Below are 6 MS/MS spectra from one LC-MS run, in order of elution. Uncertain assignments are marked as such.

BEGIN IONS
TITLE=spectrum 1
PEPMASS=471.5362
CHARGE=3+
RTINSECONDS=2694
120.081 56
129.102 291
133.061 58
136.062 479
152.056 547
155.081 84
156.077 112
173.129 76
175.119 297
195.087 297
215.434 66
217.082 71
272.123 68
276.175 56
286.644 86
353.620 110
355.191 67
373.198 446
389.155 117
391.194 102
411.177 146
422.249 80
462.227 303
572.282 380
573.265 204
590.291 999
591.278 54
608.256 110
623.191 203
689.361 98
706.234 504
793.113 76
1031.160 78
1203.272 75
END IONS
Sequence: HGS[Phospho]FNTVQASER - 98%
Labelled peaks:
120.081,immonium F
175.119,y1+
195.087,b2+
217.082,int SE
286.644,y5-H2O++
353.620,b6-H2O++
391.194,y3+
411.177,b4-H3PO4+
462.227,y4+
572.282,y5-H2O+
573.265,y5-NH3+
590.291,y5+
623.191,b5+
689.361,y6+
706.234,b6-H2O+

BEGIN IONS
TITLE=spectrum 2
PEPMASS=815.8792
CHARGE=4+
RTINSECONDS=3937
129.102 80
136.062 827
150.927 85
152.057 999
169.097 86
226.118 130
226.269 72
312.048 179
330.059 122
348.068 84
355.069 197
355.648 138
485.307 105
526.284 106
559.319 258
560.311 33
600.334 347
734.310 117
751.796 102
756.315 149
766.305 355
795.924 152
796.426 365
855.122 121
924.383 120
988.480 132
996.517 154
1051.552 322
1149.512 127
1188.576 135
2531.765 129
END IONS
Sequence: KASVVDPSTESSPAPQEGSEQPASPAS[Phospho]PLSSR - 60%
Labelled peaks:
485.307,b5+
526.284,y11-H3PO4++
559.319,y5+
600.334,b6+
796.426,y8-H3PO4+
1051.552,y11-H3PO4+
1188.576,b12+

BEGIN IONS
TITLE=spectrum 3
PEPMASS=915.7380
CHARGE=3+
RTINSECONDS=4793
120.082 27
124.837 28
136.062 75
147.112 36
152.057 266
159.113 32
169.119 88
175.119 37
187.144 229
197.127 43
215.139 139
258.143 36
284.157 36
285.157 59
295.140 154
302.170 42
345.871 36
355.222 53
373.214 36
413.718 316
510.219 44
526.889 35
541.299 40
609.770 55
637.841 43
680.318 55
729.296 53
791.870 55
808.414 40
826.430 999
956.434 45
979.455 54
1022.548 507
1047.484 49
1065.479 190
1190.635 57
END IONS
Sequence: T[Phospho]PTPSTPGDTQPNT[Phospho]PAPVPPAEDGIK - 20%; TPT[Phospho]PSTPGDTQPNT[Phospho]PAPVPPAEDGIK - 15%; TPTPST[Phospho]PGDTQPNT[Phospho]PAPVPPAEDGIK - 10%; TPTPS[Phospho]TPGDTQPNT[Phospho]PAPVPPAEDGIK - 5%
The fragments leave the site open.
Labelled peaks (best match):
147.112,y1+
159.113,y3++
197.127,int PV
413.718,y8++
510.219,int PPAED
791.870,y15++
808.414,y8-H2O+
826.430,y8+
1022.548,y10+
1065.479,b11-H3PO4+
1190.635,y12+

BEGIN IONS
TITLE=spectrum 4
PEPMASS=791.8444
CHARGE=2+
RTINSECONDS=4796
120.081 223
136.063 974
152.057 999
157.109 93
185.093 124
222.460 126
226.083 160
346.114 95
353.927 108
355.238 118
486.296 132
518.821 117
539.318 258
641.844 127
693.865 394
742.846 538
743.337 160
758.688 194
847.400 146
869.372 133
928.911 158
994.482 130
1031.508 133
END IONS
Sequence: SPSLS[Phospho]PSPPS[Phospho]PLEK - 40%; SPSLSPS[Phospho]PPS[Phospho]PLEK - 5%
The fragments leave the site open.
Labelled peaks (best match):
185.093,b2+
486.296,y4+
742.846,p-H3PO4++
847.400,y7+

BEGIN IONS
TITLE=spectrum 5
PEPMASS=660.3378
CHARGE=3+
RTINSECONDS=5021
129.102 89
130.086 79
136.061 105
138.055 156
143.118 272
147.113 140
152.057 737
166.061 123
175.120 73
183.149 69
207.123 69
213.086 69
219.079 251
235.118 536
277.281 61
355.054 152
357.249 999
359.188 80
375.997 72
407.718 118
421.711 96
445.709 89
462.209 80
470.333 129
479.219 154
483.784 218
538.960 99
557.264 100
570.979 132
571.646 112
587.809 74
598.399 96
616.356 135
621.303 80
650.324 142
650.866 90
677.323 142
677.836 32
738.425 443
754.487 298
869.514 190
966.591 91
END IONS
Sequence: GIPHSASPVS[Phospho]PDGVQIPLK - 90%
Labelled peaks:
129.102,y1-H2O+
130.086,y1-NH3+
143.118,a2+
147.113,y1+
357.249,y3+
470.333,y4+
483.784,y9++
598.399,y5+
616.356,y12-H3PO4++
650.324,b7+
754.487,y7+
869.514,y8+

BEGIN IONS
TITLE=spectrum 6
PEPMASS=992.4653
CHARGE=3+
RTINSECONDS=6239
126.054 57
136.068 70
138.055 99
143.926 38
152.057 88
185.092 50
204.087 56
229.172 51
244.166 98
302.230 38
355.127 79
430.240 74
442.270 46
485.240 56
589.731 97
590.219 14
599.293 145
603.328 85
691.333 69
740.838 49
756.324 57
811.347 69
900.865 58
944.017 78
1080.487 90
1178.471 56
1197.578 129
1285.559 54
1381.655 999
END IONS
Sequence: SLS[Phospho]PEDAESLSVLSVPSPDTANQEPTPK - 35%; S[Phospho]LSPEDAESLSVLSVPSPDTANQEPTPK - 15%
The fragments leave the site open.
Labelled peaks (best match):
185.092,int PS
244.166,y2+
442.270,y4+
599.293,y11++
691.333,y13++
811.347,b8-H3PO4+
1178.471,b11-H2O+
1197.578,y11+
1381.655,y13+

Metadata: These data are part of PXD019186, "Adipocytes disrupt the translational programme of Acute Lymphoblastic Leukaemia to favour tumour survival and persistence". The sample was prepared from Homo sapiens. The sample: strain: Nalm-6; material: leukaemia cells isolated from co-culture; health: acute lymphoblastic leukaemia; medium: RPMI 1640 with 10% FBS; extract: phosphopeptides (TiO2 enrichment). Enzyme: trypsin. The experiment used Q Exactive as its mass spectrometer.